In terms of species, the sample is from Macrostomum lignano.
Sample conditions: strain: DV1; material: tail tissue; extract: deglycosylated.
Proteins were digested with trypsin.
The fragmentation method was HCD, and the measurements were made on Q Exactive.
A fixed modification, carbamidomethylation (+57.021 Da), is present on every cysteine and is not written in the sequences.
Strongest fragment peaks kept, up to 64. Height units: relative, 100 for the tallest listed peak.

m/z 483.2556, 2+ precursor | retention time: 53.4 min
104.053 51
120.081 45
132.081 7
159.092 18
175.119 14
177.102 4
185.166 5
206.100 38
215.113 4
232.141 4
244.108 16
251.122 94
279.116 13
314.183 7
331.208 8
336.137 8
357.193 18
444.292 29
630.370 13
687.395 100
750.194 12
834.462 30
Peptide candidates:
1. MFGWLVGR (99%)
Modified residues: none | Chemical formula: C46H68N12O9S | Calculated mass: 964.4953 Da | Share of listed intensity explained: 88% | Bond coverage: 7 of 7 | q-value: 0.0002 | Observed mass: 964.497 Da | Order taken from the database: none
Fragment assignments: 175.12 = y1 +R; 232.14 = y2 +G; 331.21 = y3 +V; 444.29 = y4 +L; 630.37 = y5 +W; 687.40 = y6 +G; 834.46 = y7 +F; 279.12 = b2 +MF; 336.14 = b3 +G; 215.11 = y2-NH3; 314.18 = y3-NH3; 251.12 = a2; 244.11 = int(GW); 357.19 = int(GWL); 104.05 = Imm-M; 120.08 = Imm-F; 159.09 = Imm-W